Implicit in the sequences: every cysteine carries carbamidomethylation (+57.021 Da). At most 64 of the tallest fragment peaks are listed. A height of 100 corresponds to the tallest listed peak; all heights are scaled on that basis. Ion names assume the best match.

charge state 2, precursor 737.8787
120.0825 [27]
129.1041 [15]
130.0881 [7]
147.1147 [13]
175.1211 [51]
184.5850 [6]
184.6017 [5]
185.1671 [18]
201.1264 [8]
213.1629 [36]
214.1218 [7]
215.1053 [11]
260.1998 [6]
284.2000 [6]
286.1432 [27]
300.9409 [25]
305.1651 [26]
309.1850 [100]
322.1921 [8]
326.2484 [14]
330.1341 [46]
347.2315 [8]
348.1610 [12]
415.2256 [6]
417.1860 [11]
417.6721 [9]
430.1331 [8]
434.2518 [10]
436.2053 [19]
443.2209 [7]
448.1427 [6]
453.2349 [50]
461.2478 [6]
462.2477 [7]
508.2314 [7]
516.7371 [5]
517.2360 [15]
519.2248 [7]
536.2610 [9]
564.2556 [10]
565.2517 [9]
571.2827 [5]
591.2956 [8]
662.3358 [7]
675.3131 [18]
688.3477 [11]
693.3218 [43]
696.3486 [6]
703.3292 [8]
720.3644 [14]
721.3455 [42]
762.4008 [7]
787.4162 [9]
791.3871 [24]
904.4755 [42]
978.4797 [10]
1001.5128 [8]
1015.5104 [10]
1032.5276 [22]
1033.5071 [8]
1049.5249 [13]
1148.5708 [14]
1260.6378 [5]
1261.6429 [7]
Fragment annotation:
| m/z | ion |
|---|---|
| 330.1341 | b_3 |
| 904.4755 | y_8 |
| 791.3871 | y_7 |
| 1032.5276 | y_9 |
| 129.1041 | y_1-H2O |
| 147.1147 | y_1 |
| 688.3477 | y_12++ |
| 215.1053 | b_2 |
| 1015.5104 | y_9-NH3 |
| 347.2315 | y_3 |
| 662.3358 | y_6 |
| 443.2209 | b_4 |
| 130.0881 | y_1-NH3 |
| 1261.6429 | y_11 M+1 |
| 260.1998 | y_2 |
| 415.2256 | a_4 |
| 1260.6378 | y_11 |
| 571.2827 | b_5 |
Hits: {"VDDLQLEEDASIK": "99%"}
Modified residues: none
Elemental formula: C62H103N15O26
Calculated monoisotopic mass: 1473.7199 Da
Precursor mass error: +15.6 ppm
Protein: acylphosphatase (CKN69_12540, A0A2R8A1J1)
Protein's organism: Carnobacterium divergens
Measured neutral mass: 1473.743 Da

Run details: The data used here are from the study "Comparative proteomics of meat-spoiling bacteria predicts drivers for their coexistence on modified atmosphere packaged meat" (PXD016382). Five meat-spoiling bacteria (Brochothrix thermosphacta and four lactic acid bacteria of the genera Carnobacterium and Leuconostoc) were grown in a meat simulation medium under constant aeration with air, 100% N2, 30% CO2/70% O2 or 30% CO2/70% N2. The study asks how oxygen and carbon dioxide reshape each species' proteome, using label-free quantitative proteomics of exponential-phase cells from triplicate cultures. The sample was digested using trypsin. Note that the data were acquired on Q Exactive HF-X with HCD fragmentation.